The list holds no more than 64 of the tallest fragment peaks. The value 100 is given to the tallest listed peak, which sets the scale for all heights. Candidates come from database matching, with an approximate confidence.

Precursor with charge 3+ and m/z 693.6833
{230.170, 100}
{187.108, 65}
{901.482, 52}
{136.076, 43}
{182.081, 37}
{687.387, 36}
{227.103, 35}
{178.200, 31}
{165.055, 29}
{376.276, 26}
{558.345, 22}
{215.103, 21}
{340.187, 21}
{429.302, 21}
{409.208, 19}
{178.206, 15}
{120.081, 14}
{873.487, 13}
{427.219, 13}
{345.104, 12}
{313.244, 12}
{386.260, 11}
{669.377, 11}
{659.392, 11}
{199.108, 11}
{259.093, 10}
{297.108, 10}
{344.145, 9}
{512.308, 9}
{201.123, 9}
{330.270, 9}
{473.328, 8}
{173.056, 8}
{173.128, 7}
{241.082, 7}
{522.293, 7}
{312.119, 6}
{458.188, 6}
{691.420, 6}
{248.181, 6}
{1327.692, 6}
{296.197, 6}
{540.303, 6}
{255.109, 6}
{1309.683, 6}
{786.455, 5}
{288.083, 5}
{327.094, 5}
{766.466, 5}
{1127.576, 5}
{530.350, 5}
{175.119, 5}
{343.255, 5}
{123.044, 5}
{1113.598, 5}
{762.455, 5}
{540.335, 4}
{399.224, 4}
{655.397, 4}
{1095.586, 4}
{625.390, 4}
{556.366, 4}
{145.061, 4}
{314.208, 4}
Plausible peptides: {"DVEEAK[TMT6plex]PELSLLGDGDY": "90%"}
Monoisotopic mass: 2078.0258 Da
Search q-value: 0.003
Species: Mus musculus
Observed mass: 2078.028 Da
Residues the ladder does not order: D1-V2, E4-K6, P7-E8, L9-S10, L11-G15
Peak labels: 136.076 is immonium Y; 182.081 is y1; 187.108 is a2; 215.103 is b2; 230.170 is intact tag; 288.083 is internal DGD; 296.197 is internal LSL-H2O; 297.108 is y2; 314.208 is internal LSL; 340.187 is internal PEL; 344.145 is b3; 345.104 is internal GDGD; 399.224 is internal LLGD; 427.219 is internal PELS; 540.303 is internal PELSL; 540.335 is internal EAK[TMT6plex]-H2O; 558.345 is internal EAK[TMT6plex]; 655.397 is internal EAK[TMT6plex]P; 687.387 is internal EEAK[TMT6plex]; 873.487 is a6; 901.482 is b6; 1127.576 is b8; 1309.683 is b10-H2O; 1327.692 is b10

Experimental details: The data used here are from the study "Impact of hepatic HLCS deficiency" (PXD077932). The sample was sourced from Mus musculus. Sample conditions: run type: fraction series; material: liver; genotype: Hlcs floxed; time: 24 h fasted; tmt mix: eGFP-injected control and iCre-injected Hlcs liver knockout; fraction: 12. Proteins were cut into peptides with trypsin. Instrument: Orbitrap Fusion Lumos; fragmentation: HCD.